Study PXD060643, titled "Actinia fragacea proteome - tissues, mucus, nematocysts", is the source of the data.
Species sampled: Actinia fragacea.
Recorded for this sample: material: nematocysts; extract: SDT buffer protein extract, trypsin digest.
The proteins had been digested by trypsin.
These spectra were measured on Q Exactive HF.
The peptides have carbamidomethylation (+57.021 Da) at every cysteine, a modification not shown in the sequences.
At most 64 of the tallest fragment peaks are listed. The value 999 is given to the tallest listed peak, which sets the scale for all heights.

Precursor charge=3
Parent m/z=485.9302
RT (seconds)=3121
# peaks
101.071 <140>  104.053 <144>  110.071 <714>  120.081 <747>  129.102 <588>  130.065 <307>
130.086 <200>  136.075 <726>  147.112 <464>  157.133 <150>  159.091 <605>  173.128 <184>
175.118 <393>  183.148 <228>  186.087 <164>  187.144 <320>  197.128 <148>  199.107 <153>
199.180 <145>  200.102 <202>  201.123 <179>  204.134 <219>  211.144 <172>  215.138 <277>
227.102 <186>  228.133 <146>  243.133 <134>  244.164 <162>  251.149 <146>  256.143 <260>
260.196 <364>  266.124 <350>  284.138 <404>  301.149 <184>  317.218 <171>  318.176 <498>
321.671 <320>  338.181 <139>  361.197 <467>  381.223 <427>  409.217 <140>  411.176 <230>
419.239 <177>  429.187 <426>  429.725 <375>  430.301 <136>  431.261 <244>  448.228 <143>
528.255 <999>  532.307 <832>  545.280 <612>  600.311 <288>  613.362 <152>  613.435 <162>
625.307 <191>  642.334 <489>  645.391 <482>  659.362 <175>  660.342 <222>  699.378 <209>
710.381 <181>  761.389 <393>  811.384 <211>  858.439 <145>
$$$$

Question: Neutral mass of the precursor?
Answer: (m/z − 1.00728) × 3 = 1454.769 Da.

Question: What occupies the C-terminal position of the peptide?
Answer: K, that is, lysine.

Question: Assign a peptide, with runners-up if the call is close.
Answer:
1. HQYVPWITLNGK	near certain

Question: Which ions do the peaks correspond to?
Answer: 147.11 y1, 204.13 y2, 318.18 y3, 431.26 y4, 532.31 y5, 645.39 y6, 266.12 b2, 429.19 b3, 528.26 b4, 625.31 b5, 811.38 b6, 129.10 y1-H2O, 130.09 y1-NH3, 301.15 y3-NH3, 411.18 b3-H2O, 101.07 imm. Q, 110.07 imm. H, 136.08 imm. Y, 159.09 imm. W

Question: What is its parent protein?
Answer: Gamma-interferon-inducible lysosomal thiol reductase-like (LOC116299509, A0A6P8IE50, Actinia tenebrosa), residues 175 to 186 (shared; other genes: 1).

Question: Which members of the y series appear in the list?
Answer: y1, y2, y3, y4, y5 and y6.